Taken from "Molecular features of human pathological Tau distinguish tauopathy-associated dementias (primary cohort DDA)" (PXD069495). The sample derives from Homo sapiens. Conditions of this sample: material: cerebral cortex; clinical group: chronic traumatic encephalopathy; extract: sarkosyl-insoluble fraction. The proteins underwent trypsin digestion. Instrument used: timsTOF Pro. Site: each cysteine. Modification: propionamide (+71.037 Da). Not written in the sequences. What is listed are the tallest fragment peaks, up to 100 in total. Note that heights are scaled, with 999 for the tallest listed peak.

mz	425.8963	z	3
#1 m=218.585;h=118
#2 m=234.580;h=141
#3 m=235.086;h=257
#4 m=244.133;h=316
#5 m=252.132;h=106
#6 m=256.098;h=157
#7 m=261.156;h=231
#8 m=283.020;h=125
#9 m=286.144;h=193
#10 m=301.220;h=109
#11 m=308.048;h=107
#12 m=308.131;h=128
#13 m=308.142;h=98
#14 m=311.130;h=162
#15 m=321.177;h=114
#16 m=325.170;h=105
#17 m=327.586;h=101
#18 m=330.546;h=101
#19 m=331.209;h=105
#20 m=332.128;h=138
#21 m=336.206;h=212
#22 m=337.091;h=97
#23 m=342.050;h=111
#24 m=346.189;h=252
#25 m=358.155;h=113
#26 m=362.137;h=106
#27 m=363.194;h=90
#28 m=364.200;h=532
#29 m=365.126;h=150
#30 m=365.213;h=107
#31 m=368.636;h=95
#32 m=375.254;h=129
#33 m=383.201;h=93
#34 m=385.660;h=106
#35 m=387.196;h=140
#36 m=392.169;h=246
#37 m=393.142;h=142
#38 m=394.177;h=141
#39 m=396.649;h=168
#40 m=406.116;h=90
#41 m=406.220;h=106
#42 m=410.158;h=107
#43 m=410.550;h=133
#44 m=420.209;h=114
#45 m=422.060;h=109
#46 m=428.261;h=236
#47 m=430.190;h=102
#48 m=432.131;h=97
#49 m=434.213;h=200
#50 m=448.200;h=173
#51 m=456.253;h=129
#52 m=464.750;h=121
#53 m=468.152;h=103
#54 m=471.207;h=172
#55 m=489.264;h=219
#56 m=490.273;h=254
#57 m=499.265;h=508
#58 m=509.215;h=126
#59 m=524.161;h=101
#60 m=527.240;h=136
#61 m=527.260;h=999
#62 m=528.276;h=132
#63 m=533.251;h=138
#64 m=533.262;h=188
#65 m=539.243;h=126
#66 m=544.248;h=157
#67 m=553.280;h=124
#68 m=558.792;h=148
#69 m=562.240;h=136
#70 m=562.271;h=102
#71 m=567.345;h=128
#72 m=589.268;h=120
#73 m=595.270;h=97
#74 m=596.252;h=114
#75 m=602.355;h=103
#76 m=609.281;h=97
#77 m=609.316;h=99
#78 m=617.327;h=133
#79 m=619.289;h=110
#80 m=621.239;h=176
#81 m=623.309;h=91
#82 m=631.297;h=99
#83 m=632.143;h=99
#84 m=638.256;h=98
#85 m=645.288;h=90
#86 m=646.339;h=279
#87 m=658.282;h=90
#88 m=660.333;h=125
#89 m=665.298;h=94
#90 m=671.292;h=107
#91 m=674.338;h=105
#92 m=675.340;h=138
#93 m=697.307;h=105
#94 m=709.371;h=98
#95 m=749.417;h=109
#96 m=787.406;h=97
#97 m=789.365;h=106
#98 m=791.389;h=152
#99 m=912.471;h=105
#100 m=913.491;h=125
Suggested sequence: [Delta:H(2)C(2)]-VTHYFIDLNK (prob. 85%)
Modifications: an acetaldehyde adduct on the N-terminus
Precursor mass error: +0.9 ppm
Explained intensity: 26%
Measured neutral mass: 1274.667 Da
Matched peaks: y2-17 244.133 | y2 261.156 | a3 336.206 | b3-18 346.189 | b3 364.200 | int. HYF 448.200 | y4 489.264 | b8-18(2+) 499.265 | b4 527.260 | y5 602.355 | b5 674.338 | y6 749.417 | b6 787.406 | y7 912.471